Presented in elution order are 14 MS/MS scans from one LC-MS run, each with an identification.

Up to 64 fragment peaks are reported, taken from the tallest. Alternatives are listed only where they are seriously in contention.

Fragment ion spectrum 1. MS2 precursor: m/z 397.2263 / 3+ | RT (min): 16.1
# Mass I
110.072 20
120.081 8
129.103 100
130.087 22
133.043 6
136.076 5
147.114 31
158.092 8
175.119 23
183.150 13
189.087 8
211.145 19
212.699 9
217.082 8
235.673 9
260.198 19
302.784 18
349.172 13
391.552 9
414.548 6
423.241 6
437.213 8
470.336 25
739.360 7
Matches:
1) KSESC(cam)KPILK	probable, 90%
Elemental formula: C51H92N14O16S
What each peak is:
147.114	y1 +K
260.198	y2 +L
470.336	y4 +PI
235.673	y4++
129.103	y1-H2O
130.087	y1-NH3
391.552	prec-NH3+++
133.043	immonium C(cam)

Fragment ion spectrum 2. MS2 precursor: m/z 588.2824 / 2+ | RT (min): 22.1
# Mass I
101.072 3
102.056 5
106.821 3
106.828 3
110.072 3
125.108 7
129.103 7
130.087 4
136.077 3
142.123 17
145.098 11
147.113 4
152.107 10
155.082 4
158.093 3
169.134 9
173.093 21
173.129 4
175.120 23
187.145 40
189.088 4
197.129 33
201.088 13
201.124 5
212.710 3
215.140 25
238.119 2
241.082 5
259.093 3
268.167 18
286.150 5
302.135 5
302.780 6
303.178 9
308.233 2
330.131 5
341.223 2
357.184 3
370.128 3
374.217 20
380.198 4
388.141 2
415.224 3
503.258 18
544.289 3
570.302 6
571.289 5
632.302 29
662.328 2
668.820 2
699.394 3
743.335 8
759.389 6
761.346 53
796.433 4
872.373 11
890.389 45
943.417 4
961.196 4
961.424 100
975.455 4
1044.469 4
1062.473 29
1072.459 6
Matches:
1) LTAEEEEAQR	confident, 99%
Elemental formula: C47H78N14O21
What each peak is:
175.120	y1 +R
303.178	y2 +Q
374.217	y3 +A
503.258	y4 +E
632.302	y5 +E
761.346	y6 +E
890.389	y7 +E
961.424	y8 +A
1062.473	y9 +T
215.140	b2 +LT
415.224	b4 +AE
158.093	y1-NH3
286.150	y2-NH3
743.335	y6-H2O
872.373	y7-H2O
943.417	y8-H2O
1044.469	y9-H2O
197.129	b2-H2O
268.167	b3-H2O
187.145	a2
145.098	internal TA-CO
155.082	internal TA-H2O
173.093	internal TA
201.088	internal AE
241.082	internal EE-H2O
259.093	internal EE
302.135	internal TAE
330.131	internal AEE
101.072	immonium Q
102.056	immonium E

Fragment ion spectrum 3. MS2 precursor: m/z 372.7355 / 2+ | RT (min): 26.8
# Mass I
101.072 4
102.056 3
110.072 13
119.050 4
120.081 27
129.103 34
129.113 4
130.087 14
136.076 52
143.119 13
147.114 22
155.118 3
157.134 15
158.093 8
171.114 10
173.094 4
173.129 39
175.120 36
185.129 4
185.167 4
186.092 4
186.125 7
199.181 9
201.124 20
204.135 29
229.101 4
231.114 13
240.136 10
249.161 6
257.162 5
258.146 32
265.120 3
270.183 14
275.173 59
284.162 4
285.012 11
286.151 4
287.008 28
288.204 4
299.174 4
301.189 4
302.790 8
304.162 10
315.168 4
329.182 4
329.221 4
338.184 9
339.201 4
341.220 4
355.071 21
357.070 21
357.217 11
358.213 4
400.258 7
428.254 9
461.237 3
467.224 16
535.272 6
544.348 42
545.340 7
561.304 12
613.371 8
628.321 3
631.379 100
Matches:
1) ISGIVAGK	confident, 99%
Elemental formula: C33H61N9O10
What each peak is:
147.114	y1 +K
204.135	y2 +G
275.173	y3 +A
544.348	y6 +GIV
631.379	y7 +S
201.124	b2 +IS
258.146	b3 +G
129.103	y1-H2O
130.087	y1-NH3
186.125	y2-H2O
257.162	y3-H2O
357.217	y4-NH3
613.371	y7-H2O
240.136	b3-H2O
173.129	a2
143.119	internal GI-CO
171.114	internal GI
270.183	internal GIV
341.220	internal GIVA

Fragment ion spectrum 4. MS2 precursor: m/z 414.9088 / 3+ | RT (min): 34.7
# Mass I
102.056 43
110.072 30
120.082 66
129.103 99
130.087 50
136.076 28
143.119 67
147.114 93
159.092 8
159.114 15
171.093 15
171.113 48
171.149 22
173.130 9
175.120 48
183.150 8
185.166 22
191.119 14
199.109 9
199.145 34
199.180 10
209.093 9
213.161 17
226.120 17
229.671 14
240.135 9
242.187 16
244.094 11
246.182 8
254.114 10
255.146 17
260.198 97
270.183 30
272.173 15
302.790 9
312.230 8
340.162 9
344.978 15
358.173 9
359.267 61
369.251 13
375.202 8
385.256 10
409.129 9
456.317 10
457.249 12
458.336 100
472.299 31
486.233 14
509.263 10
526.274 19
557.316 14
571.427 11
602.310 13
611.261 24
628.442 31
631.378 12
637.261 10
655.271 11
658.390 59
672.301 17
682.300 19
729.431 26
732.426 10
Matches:
1) NKDQEGIVVLK	confident, 99%
Elemental formula: C54H95N15O18
What each peak is:
147.114	y1 +K
260.198	y2 +L
359.267	y3 +V
458.336	y4 +V
229.671	y4++
628.442	y6 +GI
358.173	b3 +NKD
486.233	b4 +Q
672.301	b6 +EG
129.103	y1-H2O
130.087	y1-NH3
242.187	y2-H2O
226.120	b2-NH3
340.162	b3-H2O
655.271	b6-NH3
270.183	internal GIV
312.230	internal IVV
369.251	internal GIVV
102.056	immonium E

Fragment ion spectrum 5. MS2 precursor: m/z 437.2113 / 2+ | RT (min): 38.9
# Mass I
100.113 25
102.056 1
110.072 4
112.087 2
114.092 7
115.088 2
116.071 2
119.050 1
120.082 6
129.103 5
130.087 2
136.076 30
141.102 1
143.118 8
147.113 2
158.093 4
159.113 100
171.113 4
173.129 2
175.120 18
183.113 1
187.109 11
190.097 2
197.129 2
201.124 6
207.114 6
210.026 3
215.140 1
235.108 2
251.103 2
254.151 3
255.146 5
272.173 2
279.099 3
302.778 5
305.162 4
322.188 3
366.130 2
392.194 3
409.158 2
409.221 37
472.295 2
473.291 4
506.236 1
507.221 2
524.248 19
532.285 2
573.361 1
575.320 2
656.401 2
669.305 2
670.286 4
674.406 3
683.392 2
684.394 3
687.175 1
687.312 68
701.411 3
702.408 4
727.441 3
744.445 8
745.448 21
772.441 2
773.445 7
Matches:
1) SVYDSFR	confident, 99%
Elemental formula: C39H56N10O13
What each peak is:
175.120	y1 +R
322.188	y2 +F
409.221	y3 +S
524.248	y4 +D
687.312	y5 +Y
187.109	b2 +SV
158.093	y1-NH3
305.162	y2-NH3
392.194	y3-NH3
506.236	y4-H2O
507.221	y4-NH3
669.305	y5-H2O
670.286	y5-NH3
159.113	a2
207.114	internal SF-CO
235.108	internal SF
251.103	internal YD-CO
279.099	internal YD
366.130	internal YDS
112.087	immonium R-NH3
120.082	immonium F
136.076	immonium Y

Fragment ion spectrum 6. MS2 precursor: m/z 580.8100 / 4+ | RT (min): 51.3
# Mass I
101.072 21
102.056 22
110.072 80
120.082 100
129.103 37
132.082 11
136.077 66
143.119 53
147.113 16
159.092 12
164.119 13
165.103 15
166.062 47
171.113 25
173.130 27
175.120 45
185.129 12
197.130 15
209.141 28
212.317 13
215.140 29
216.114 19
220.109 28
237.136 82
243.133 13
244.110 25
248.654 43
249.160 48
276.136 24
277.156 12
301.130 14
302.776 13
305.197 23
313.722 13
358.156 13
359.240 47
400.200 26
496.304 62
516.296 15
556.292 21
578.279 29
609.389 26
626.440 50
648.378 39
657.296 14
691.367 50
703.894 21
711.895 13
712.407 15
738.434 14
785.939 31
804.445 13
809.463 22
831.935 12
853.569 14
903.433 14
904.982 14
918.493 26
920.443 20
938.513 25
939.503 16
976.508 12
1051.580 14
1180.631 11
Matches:
1) VHYLEQQNKEIEAEIHALR	confident, 99%
Elemental formula: C102H162N30O32
What each peak is:
175.120	y1 +R
359.240	y3 +AL
496.304	y4 +H
248.654	y4++
609.389	y5 +I
305.197	y5++
738.434	y6 +E
809.463	y7 +A
938.513	y8 +E
1051.580	y9 +I
1180.631	y10 +E
711.895	y12++ +NK
237.136	b2 +VH
400.200	b3 +Y
209.141	a2
101.072	immonium Q
102.056	immonium E
110.072	immonium H
136.077	immonium Y
Likely co-fragmented peptide: GWNILTNSEK (2+, m/z 581.30): y1 147.113, b2 244.110, y5 578.279, y6 691.367, y7 804.445, y8 918.493

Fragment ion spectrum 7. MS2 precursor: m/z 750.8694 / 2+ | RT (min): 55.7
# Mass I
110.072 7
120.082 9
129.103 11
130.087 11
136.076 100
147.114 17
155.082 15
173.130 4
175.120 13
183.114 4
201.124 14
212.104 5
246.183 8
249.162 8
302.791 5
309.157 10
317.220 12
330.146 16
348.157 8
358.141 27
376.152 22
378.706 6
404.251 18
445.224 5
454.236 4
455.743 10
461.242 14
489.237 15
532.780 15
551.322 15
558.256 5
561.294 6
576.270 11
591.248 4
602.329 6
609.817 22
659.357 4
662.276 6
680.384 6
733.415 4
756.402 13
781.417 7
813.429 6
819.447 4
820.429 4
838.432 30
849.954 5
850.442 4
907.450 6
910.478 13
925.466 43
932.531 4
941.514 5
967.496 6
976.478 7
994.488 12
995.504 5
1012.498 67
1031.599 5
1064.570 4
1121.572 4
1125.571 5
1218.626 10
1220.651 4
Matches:
1) (pyro)-QTYLSSGTEFSAVK	confident, 99%
Elemental formula: C67H101N15O24
What each peak is:
147.114	y1 +K
246.183	y2 +V
317.220	y3 +A
404.251	y4 +S
551.322	y5 +F
781.417	y7 +TE
838.432	y8 +G
925.466	y9 +S
1012.498	y10 +S
1125.571	y11 +L
376.152	b3 +(pyro)-QTY
489.237	b4 +L
576.270	b5 +S
129.103	y1-H2O
130.087	y1-NH3
820.429	y8-H2O
907.450	y9-H2O
454.236	y9-H2O++
994.488	y10-H2O
358.141	b3-H2O
558.256	b5-H2O
348.157	a3
461.242	a4
173.130	internal LS-CO
183.114	internal LS-H2O
201.124	internal LS
120.082	immonium F
136.076	immonium Y
Likely co-fragmented peptide: AAGPPTPGLGLVPGPGPGPGPGSVSR (3+, m/z 750.41): y1 175.120, y6 602.329, y8 756.402, y9 813.429, y10 910.478, y11 967.496, b12 1031.599, y13 1121.572, y14 1218.626

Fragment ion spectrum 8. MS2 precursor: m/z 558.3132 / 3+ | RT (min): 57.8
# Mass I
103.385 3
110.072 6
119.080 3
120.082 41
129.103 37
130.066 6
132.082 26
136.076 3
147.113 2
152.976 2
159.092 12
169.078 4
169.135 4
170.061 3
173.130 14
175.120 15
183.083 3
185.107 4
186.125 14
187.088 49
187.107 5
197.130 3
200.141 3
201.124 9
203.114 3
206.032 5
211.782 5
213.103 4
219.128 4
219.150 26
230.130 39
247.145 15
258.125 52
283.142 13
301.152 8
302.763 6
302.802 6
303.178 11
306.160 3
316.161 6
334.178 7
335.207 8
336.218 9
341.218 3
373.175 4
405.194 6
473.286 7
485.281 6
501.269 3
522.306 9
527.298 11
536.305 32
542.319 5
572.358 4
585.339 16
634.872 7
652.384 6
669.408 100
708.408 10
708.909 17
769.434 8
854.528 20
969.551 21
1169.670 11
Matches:
1) AWFVSLDGKPVAQVR	confident, 98%
Elemental formula: C78H121N21O20
What each peak is:
175.120	y1 +R
473.286	y4 +AQV
572.358	y5 +V
669.408	y6 +P
335.207	y6++
854.528	y8 +GK
969.551	y9 +D
485.281	y9++
1169.670	y11 +SL
585.339	y11++
634.872	y12++ +V
708.408	y13++ +F
258.125	b2 +AW
405.194	b3 +F
652.384	y6-NH3
230.130	a2
169.135	internal PV-CO
173.130	internal SL-CO
186.125	internal GK
187.107	internal VS
197.130	internal PV
201.124	internal SL
219.150	internal FV-CO
247.145	internal FV
301.152	internal DGK
334.178	internal FVS
373.175	internal SLDG
120.082	immonium F
159.092	immonium W
708.909	y13++ iso1

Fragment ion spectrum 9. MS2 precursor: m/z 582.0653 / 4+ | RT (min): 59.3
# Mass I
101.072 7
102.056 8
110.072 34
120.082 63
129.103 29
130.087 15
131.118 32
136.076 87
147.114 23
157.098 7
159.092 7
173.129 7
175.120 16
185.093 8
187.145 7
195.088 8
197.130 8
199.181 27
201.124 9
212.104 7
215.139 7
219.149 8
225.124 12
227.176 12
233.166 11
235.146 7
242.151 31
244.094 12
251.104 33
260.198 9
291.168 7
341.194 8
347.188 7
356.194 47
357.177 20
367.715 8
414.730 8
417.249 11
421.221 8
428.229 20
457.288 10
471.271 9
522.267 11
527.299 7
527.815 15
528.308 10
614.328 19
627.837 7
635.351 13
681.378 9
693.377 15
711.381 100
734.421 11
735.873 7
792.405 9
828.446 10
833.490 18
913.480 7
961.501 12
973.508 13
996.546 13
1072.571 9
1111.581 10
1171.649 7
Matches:
1) LQDYPSLSHIVVYVPSVHGSK	confident, 99%
Elemental formula: C107H165N27O31
What each peak is:
147.114	y1 +K
291.168	y3 +GS
428.229	y4 +H
527.299	y5 +V
614.328	y6 +S
711.381	y7 +P
356.194	y7++
973.508	y9 +YV
1072.571	y10 +V
1171.649	y11 +V
242.151	b2 +LQ
357.177	b3 +D
129.103	y1-H2O
130.087	y1-NH3
693.377	y7-H2O
347.188	y7-H2O++
225.124	b2-NH3
157.098	internal PS-CO
173.129	internal SL-CO
185.093	internal PS
195.088	internal HG
197.130	internal VP
201.124	internal SL
244.094	internal QD
421.221	internal PSVH
522.267	internal PSLSH
635.351	internal PSLSHI
101.072	immonium Q
110.072	immonium H
136.076	immonium Y

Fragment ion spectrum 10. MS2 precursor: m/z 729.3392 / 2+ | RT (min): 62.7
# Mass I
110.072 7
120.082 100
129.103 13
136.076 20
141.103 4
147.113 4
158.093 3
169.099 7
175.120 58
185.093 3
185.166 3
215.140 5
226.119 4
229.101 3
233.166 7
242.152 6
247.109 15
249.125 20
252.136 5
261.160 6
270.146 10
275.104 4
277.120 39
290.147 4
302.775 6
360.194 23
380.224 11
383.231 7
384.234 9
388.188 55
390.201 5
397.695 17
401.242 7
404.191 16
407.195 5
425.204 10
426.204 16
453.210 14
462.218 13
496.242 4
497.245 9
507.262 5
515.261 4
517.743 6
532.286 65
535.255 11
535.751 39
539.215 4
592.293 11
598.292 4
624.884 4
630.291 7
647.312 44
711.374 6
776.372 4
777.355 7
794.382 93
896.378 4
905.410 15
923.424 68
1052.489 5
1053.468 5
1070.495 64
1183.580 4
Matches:
1) (pyro)-QYIFEFDKNDR	confident, 99%
Elemental formula: C67H92N16O21
What each peak is:
175.120	y1 +R
290.147	y2 +D
404.191	y3 +N
532.286	y4 +K
647.312	y5 +D
794.382	y6 +F
397.695	y6++
923.424	y7 +E
462.218	y7++
1070.495	y8 +F
535.751	y8++
1183.580	y9 +I
592.293	y9++
275.104	b2 +(pyro)-QY
388.188	b3 +I
535.255	b4 +F
158.093	y1-NH3
515.261	y4-NH3
630.291	y5-NH3
776.372	y6-H2O
777.355	y6-NH3
905.410	y7-H2O
453.210	y7-H2O++
1052.489	y8-H2O
1053.468	y8-NH3
247.109	a2
360.194	a3
507.262	a4
233.166	internal IF-CO
249.125	internal FE-CO
261.160	internal IF
277.120	internal FE
390.201	internal IFE
539.215	internal FEFD
120.082	immonium F
136.076	immonium Y

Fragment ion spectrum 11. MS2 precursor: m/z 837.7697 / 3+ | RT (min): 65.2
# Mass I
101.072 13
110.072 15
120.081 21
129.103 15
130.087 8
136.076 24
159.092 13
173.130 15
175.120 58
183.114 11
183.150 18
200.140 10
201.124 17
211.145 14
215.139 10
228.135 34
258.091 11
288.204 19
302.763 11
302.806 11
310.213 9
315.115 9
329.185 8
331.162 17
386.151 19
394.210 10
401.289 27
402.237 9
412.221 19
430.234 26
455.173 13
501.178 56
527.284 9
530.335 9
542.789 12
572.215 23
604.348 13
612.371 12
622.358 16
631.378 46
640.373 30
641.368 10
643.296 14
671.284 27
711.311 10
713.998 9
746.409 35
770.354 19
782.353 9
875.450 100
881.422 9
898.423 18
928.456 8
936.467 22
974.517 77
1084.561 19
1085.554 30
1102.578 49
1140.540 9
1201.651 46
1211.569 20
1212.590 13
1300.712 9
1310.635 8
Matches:
1) VTTGAPIPC(cam)GADAVVQVEDTELIR	confident, 99%
Elemental formula: C107H179N29O38S
What each peak is:
175.120	y1 +R
288.204	y2 +I
401.289	y3 +L
530.335	y4 +E
631.378	y5 +T
746.409	y6 +D
875.450	y7 +E
974.517	y8 +V
1102.578	y9 +Q
1201.651	y10 +V
1300.712	y11 +V
936.467	y17++
201.124	b2 +VT
430.234	b5 +TGA
527.284	b6 +P
640.373	b7 +I
1140.540	b12
1211.569	b13 +A
1310.635	b14 +V
1084.561	y9-H2O
1085.554	y9-NH3
542.789	y9-H2O++
183.114	b2-H2O
412.221	b5-H2O
622.358	b7-H2O
173.130	a2
402.237	a5
612.371	a7
183.150	internal PI-CO
200.140	internal VQ-CO
211.145	internal PI
228.135	internal VQ
258.091	internal PC(cam)
315.115	internal PC(cam)G
331.162	internal TTGA
386.151	internal PC(cam)GA
501.178	internal PC(cam)GAD
572.215	internal PC(cam)GADA
101.072	immonium Q

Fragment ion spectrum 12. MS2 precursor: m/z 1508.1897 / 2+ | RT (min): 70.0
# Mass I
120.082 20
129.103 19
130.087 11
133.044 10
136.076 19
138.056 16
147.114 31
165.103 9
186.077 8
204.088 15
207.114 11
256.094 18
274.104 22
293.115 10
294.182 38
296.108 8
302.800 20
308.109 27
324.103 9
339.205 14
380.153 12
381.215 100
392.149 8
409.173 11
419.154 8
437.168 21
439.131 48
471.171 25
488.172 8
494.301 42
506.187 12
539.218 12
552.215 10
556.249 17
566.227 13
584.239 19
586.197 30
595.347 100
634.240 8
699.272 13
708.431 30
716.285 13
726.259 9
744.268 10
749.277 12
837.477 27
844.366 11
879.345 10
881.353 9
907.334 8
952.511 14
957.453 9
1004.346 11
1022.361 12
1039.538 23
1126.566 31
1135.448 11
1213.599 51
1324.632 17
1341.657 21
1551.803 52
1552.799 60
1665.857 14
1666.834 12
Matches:
1) GSEYFC(cam)YDLSQNPIQSSSDEITLSFK	confident, 99%
Elemental formula: C132H195N31O48S
What each peak is:
147.114	y1 +K
294.182	y2 +F
381.215	y3 +S
494.301	y4 +L
595.347	y5 +T
708.431	y6 +I
837.477	y7 +E
952.511	y8 +D
1039.538	y9 +S
1126.566	y10 +S
1213.599	y11 +S
1341.657	y12 +Q
1551.803	y14 +PI
1665.857	y15 +N
274.104	b3 +GSE
437.168	b4 +Y
584.239	b5 +F
744.268	b6 +C(cam)
907.334	b7 +Y
1022.361	b8 +D
1135.448	b9 +L
129.103	y1-H2O
130.087	y1-NH3
1324.632	y12-NH3
256.094	b3-H2O
419.154	b4-H2O
566.227	b5-H2O
726.259	b6-H2O
1004.346	b8-H2O
409.173	a4
879.345	a7
293.115	internal EY
296.108	internal C(cam)Y-CO
308.109	internal FC(cam)
324.103	internal C(cam)Y
339.205	internal PIQ
439.131	internal C(cam)YD
471.171	internal YFC(cam)
552.215	internal C(cam)YDL
586.197	internal FC(cam)YD
634.240	internal YFC(cam)Y
120.082	immonium F
133.044	immonium C(cam)
136.076	immonium Y
1552.799	y14 iso1

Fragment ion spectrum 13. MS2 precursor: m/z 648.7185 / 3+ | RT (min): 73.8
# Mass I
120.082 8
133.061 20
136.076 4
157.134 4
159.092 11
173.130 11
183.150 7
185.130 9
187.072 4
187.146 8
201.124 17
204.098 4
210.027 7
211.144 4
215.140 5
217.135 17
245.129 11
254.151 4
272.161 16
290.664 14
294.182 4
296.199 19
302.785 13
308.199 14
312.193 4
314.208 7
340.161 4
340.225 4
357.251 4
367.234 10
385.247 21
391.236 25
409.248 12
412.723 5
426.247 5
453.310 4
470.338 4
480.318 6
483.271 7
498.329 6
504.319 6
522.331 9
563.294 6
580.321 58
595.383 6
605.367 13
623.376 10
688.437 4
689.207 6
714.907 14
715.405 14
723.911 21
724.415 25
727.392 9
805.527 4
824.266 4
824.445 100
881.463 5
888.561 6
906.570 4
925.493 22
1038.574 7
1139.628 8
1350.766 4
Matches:
1) LSLALPPLTLTPFPGPGPR	confident, 99%
Elemental formula: C93H150N22O23
What each peak is:
426.247	y4
483.271	y5 +G
580.321	y6 +P
290.664	y6++
727.392	y7 +F
824.445	y8 +P
412.723	y8++
925.493	y9 +T
1038.574	y10 +L
1139.628	y11 +T
723.911	y14++ +PPL
201.124	b2 +LS
314.208	b3 +L
385.247	b4 +A
498.329	b5 +L
595.383	b6 +P
805.527	b8 +PL
906.570	b9 +T
563.294	y6-NH3
714.907	y14-H2O++
715.405	y14-NH3++
296.199	b3-H2O
367.234	b4-H2O
480.318	b5-H2O
888.561	b9-H2O
173.130	a2
357.251	a4
470.338	a5
157.134	internal LA-CO
183.150	internal LP-CO
185.130	internal LA
187.146	internal LT-CO
211.144	internal LP
215.140	internal LT
217.135	internal PF-CO
245.129	internal PF
254.151	internal SLA-H2O
272.161	internal SLA
294.182	internal PLT-H2O
308.199	internal LPP
312.193	internal PLT
409.248	internal PPLT
522.331	internal PPLTL
623.376	internal PPLTLT
120.082	immonium F
724.415	y14++ iso1

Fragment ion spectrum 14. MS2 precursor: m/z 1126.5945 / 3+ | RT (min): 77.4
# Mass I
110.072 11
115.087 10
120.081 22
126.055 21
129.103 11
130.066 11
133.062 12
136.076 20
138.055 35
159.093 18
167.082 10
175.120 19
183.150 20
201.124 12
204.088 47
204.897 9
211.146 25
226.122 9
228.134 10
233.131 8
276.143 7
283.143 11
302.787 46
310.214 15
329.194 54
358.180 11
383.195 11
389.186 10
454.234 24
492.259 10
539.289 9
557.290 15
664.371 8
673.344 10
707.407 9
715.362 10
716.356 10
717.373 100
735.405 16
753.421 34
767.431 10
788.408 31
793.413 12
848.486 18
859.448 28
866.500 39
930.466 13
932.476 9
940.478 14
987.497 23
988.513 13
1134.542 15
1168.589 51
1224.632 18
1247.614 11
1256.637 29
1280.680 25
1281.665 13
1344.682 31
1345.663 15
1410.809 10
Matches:
1) GSLADLPLVPPTSAPLEFLDPLM(ox)GAAAPQYPGR	probable, 90%
Elemental formula: C154H241N37O46S
What each peak is:
175.120	y1 +R
329.194	y3 +PG
492.259	y4 +Y
717.373	y6 +PQ
788.408	y7 +A
859.448	y8 +A
930.466	y9 +A
987.497	y10 +G
1134.542	y11 +M(ox)
1247.614	y12 +L
1344.682	y13 +P
1256.637	y24++
557.290	b6
767.431	b8 +PL
866.500	b9 +V
1280.680	y13-CH4SO
1224.632	y24-CH4SO++
539.289	b6-H2O
848.486	b9-H2O
183.150	internal LP-CO
201.124	internal SL
211.146	internal LP
226.122	internal PQ
310.214	internal PLV
358.180	internal PLM(ox)
383.195	internal PPTS
389.186	internal PQY
454.234	internal PPTSA
120.081	immonium F
136.076	immonium Y

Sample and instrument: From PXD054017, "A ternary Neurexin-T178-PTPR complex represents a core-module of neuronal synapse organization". The study's record names Mus musculus and Rattus norvegicus. Digestion was done with trypsin. MS/MS fragmentation: HCD.